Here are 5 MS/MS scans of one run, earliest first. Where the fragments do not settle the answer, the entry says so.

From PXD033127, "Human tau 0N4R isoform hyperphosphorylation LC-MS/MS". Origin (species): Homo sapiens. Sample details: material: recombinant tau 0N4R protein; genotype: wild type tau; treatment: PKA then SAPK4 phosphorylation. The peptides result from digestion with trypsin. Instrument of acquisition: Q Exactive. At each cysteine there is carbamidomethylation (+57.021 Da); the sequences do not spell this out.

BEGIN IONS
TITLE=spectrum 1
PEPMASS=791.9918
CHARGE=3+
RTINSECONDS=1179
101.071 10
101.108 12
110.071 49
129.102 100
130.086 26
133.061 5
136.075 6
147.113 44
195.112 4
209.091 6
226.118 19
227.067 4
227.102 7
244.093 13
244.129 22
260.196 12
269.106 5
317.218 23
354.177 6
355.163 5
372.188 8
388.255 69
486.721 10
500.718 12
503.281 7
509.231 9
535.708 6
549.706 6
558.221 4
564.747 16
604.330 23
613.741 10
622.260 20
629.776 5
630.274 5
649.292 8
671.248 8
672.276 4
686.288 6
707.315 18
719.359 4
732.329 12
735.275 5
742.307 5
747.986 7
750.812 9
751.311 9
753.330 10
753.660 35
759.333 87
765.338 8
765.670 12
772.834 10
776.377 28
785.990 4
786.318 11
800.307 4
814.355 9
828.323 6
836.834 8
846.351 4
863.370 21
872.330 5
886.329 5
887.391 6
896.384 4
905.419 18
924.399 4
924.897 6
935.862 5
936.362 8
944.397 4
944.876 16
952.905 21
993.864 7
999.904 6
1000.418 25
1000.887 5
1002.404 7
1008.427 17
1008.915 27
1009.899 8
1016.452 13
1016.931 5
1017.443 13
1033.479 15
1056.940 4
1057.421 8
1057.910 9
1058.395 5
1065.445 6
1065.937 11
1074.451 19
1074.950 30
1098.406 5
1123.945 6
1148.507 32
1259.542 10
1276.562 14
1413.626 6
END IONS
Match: KDQGGYT[+79.9663]MHQDQEGDTDAGLK [0.99]
PTMs: phosphorylation on T7 | Neutral mass: 2372.954 Da | Residues the ladder does not order: K1-D2
What each peak is:
101.071: imm. Q
101.108: a1
110.071: imm. H
129.102: y1-H2O
130.086: y1-NH3
136.075: imm. Y
147.113: y1
226.118: b2-H2O
227.102: b2-NH3
244.093: internal DQ
244.129: b2
260.196: y2
269.106: internal MH
317.218: y3
354.177: b3-H2O
355.163: b3-NH3
372.188: b3
388.255: y4
500.718: b9-H3PO4^2
503.281: y5
549.706: b9^2
564.747: b10-H3PO4^2
604.330: y6
613.741: b10^2
622.260: b11-H3PO4^2
629.776: y12-H2O^2
630.274: y12-NH3^2
649.292: b6
671.248: b11^2
686.288: b12-H3PO4^2
707.315: y13^2
719.359: y7
732.329: b7-H3PO4
735.275: b12^2
750.812: b13-H3PO4^2
751.311: b13-H3PO4^2 isotope
759.333: precursor-H3PO4^3
772.834: y14^2
776.377: y8
785.990: precursor-H2O^3
786.318: precursor-NH3^3
814.355: y15-H3PO4^2
836.834: b15-H3PO4^2
863.370: b8-H3PO4
905.419: y9
924.399: y17-H3PO4^2
924.897: y17-H3PO4^2 isotope
935.862: y16-H2O^2
936.362: y16-H2O^2 isotope
944.876: y16^2
952.905: y18-H3PO4^2
993.864: b17^2
1016.452: y10-NH3
1016.931: y19-H3PO4^2
1033.479: y10
1065.445: b20-H3PO4^2
1074.451: y20-H3PO4^2
1074.950: y20-H3PO4^2 isotope
1098.406: b9
1148.507: y11
1259.542: y12-NH3
1276.562: y12
1413.626: y13

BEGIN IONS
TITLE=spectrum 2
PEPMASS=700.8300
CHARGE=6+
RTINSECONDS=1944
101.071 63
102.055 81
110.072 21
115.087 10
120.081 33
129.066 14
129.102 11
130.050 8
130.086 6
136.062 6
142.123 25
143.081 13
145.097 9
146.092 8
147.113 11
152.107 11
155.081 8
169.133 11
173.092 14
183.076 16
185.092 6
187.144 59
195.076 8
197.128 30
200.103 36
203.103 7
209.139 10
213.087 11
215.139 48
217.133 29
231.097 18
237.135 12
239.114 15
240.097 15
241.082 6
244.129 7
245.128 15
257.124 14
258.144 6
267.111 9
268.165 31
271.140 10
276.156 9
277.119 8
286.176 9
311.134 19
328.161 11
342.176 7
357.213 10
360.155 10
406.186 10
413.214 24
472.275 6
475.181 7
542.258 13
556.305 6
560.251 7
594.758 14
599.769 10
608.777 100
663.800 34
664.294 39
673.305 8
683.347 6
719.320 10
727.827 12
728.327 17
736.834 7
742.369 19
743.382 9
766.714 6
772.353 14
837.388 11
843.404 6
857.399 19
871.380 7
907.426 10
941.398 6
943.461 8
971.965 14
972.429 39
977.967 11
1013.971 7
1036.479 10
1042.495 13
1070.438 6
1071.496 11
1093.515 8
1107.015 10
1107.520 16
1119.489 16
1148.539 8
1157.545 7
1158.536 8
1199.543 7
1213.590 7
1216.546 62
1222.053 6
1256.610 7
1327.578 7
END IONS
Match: LTAAQALTHPFFEPFRDPEEETEAQQPFDDSLEHEK [0.90]
PTMs: none | Neutral mass: 4198.936 Da | Residues the ladder does not order: L1-T2, Q5-A6, L7-E20, E21-T22, S31-L32
What each peak is:
101.071: imm. Q
102.055: imm. E
110.072: imm. H
115.087: internal AA-CO
120.081: imm. F
129.102: y1-H2O
130.086: y1-NH3
143.081: internal AA
145.097: internal TA-CO
147.113: y1
155.081: internal TA-H2O
173.092: internal TA
185.092: internal DP-CO
187.144: a2
197.128: b2-H2O
200.103: internal AQ
203.103: internal ET-CO
213.087: internal DP
215.139: b2
217.133: internal PF-CO
231.097: internal ET
239.114: internal TH
244.129: internal TAA
245.128: internal PF
257.124: internal QQ
258.144: y2-H2O
268.165: b3-H2O
271.140: internal AAQ
276.156: y2
277.119: internal FE
286.176: b3
328.161: internal AQQ
342.176: internal AAQA
357.213: b4
360.155: internal PFD
406.186: y10^3
413.214: y3
475.181: internal PFDD
542.258: y4
556.305: b6
560.251: y9^2
599.769: y10-H2O^2
608.777: y10^2
663.800: y11-H2O^2
664.294: y11-NH3^2
727.827: y12-H2O^2
728.327: y12-NH3^2
736.834: y12^2
742.369: y6
766.714: b20^3
772.353: y13^2
843.404: b22^3
857.399: y7
972.429: y8
1119.489: y9
1216.546: y10
1327.578: y11-NH3

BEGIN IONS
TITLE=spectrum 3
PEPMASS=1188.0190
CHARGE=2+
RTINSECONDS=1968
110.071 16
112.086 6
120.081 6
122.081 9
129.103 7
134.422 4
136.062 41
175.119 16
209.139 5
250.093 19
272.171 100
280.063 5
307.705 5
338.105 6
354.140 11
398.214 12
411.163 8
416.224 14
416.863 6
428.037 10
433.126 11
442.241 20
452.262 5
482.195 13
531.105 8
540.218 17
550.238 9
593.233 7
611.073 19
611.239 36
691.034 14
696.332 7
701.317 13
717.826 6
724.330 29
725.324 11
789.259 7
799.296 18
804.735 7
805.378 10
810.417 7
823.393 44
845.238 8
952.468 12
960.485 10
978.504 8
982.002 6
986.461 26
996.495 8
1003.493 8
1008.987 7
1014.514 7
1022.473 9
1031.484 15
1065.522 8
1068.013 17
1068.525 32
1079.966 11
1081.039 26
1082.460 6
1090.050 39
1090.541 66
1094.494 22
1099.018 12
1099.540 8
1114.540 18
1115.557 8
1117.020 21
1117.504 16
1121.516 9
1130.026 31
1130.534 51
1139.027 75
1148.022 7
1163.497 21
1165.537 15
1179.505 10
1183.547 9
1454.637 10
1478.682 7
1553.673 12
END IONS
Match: TDHGAEIVYKS[+79.9663]PVVSGDTS[+79.9663]PR [0.90]; or TDHGAEIVYKS[+79.9663]PVVSGDT[+79.9663]SPR [0.05]
PTMs: phosphorylation on S11 and phosphorylation on S19 | Neutral mass: 2374.023 Da | Residues the ladder does not order: T1-D2, P12-V14, S15-D17, T18-S19
What each peak is under the best match:
110.071: imm. H
112.086: imm. R-NH3
175.119: y1
272.171: y2
354.140: b3
411.163: b4
442.241: y4-H3PO4
482.195: b5
540.218: y4
593.233: b6-H2O
611.239: b6
696.332: a7
701.317: y7-H3PO4
724.330: b7
799.296: y7
805.378: b8-H2O
823.393: b8
986.461: b9
996.495: y10-H3PO4
1079.966: y19^2
1094.494: y10
1114.540: b10
1139.027: precursor-H3PO4^2
1163.497: y11-H3PO4
1179.505: precursor-NH3^2

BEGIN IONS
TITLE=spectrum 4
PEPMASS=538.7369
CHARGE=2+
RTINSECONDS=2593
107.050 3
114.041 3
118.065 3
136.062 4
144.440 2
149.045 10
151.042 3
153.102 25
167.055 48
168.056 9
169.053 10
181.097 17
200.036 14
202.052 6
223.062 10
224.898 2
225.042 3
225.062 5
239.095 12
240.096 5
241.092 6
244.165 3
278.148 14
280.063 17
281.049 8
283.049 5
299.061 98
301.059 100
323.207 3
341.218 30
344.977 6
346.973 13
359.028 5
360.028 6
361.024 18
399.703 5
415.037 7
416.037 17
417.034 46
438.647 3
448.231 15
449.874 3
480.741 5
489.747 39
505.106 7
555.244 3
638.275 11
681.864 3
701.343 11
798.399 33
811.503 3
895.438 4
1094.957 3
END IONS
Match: T[+79.9663]PPSSGEPPK [0.95]
PTMs: phosphorylation on T1 | Neutral mass: 1075.459 Da | Residues the ladder does not order: S4-E7, P9-K10
What each peak is:
181.097: b2-H3PO4
244.165: y2
278.148: b3-H3PO4
323.207: y3-H2O
341.218: y3
399.703: y8^2
448.231: y9^2
489.747: precursor-H3PO4^2
555.244: internal PPSSGE
638.275: b7-H3PO4
701.343: y7
798.399: y8

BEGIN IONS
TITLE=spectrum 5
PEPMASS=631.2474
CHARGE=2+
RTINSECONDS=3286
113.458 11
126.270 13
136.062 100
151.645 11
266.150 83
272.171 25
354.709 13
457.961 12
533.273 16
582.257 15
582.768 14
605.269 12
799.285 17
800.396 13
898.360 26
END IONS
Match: S[+79.9663]PVVSGDTS[+79.9663]PR [0.65]; or S[+79.9663]PVVSGDT[+79.9663]SPR [0.05]; or S[+79.9663]PVVS[+79.9663]GDTSPR [0.05]; or anything else [0.25]
Neutral mass: 1260.480 Da
What each peak is under the best match:
266.150: b3-H3PO4
272.171: y2
582.257: precursor-H3PO4^2
799.285: y7
800.396: y8-H3PO4
898.360: y8